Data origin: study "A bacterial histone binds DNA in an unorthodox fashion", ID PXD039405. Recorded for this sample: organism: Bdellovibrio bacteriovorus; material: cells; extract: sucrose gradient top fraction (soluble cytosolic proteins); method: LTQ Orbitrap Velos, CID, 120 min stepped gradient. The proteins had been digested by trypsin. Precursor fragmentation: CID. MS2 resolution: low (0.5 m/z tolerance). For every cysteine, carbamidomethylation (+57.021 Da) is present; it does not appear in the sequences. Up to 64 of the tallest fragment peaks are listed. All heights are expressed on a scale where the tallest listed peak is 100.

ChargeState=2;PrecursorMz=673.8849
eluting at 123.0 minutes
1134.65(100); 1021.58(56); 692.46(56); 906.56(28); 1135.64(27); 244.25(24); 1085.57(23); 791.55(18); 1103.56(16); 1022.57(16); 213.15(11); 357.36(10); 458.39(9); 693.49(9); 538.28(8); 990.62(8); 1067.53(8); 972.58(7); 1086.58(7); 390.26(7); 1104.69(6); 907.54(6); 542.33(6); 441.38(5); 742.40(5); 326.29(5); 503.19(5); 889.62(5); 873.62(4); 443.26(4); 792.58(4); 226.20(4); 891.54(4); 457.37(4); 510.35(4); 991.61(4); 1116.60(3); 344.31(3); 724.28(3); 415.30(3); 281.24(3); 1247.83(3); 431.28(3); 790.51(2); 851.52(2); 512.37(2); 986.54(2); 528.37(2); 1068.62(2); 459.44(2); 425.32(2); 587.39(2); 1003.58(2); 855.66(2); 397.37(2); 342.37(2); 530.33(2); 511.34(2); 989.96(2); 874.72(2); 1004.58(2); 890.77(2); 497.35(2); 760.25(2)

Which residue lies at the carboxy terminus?
That is lysine (K).

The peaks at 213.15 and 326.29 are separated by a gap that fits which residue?
Difference 113.14, in line with leucine or isoleucine (L/I) (residue mass 113.08).

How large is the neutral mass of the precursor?
M = (m/z − 1.00728) × 2 = 1345.755 Da.

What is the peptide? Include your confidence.
VLLDDVSFTIPK
Conf.: near certain

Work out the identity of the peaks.
1134.65 [y10] | 1021.58 [y9] | 692.46 [y6] | 906.56 [y8] | 1135.64 [y10 isotope] | 244.25 [y2] | 1085.57 [b10-H2O] | 791.55 [y7] | 1103.56 [b10] | 1022.57 [y9 isotope] | 213.15 [b2] | 357.36 [y3] | 458.39 [y4] | 693.49 [y6 isotope] | 538.28 [b5-H2O] | 990.62 [b9] | 972.58 [b9-H2O] | 1086.58 [b10-H2O isotope] | 1104.69 [b10 isotope] | 907.54 [y8 isotope] | 742.40 [b7] | 326.29 [b3] | 792.58 [y7 isotope] | 226.20 [y2-H2O] | 991.61 [b9 isotope] | 1116.60 [y10-H2O] | 1247.83 [y11] | 528.37 [a5] | 459.44 [y4 isotope] | 587.39 [y5-H2O] | 1003.58 [y9-H2O]

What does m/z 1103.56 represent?
m/z 1103.56 represents b10, namely the first 10 residues (VLLDDVSFTI), charge 1+.

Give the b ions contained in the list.
b2, b3, b7, b9 and b10.

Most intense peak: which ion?
The ion y10 accounts for m/z 1134.65: the last 10 residues (LDDVSFTIPK), charge 1+.